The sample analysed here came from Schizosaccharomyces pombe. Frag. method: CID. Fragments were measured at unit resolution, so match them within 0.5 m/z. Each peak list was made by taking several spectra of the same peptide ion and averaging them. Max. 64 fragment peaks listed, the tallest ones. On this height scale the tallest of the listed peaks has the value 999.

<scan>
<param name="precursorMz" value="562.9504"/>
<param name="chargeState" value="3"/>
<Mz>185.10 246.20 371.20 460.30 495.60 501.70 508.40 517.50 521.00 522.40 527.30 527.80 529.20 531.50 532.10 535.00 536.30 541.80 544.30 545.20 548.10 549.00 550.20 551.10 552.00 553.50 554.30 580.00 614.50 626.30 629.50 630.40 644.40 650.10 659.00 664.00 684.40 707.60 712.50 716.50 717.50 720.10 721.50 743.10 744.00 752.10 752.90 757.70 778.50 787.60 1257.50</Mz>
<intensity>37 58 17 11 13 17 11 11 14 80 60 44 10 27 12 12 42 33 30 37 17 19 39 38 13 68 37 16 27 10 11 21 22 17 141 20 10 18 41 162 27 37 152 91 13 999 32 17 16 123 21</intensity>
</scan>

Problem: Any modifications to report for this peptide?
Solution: Yes, oxidation on M10.

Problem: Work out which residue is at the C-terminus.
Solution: Lysine (K)

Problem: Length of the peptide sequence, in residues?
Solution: Length: 16 residues.

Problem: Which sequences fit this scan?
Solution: LAADGTDSHM(ox)VLVDVK, probability 0.99

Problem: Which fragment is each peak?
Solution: {"246.20": "y2+ +VK", "522.40": "y9++", "630.40": "y11++ +TD", "659.00": "y12++ +G", "716.50": "y13++ +D", "752.10": "y14++ +A", "787.60": "y15++ +A", "185.10": "b2+ +LA", "644.40": "b7+", "614.50": "b12++", "721.50": "b14++ +VD", "743.10": "y14-H2O++", "712.50": "b14-H2O++"}

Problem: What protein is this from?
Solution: Probable serine hydroxymethyltransferase, cytosolic (SPAC24C9.12c, O13972), residues 334 to 349.

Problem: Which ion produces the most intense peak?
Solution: You are looking at y14++ at m/z 752.10, which corresponds to the last 14 residues (ADGTDSHMVLVDVK), charge 2+.

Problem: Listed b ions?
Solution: b2, b7, b12 and b14.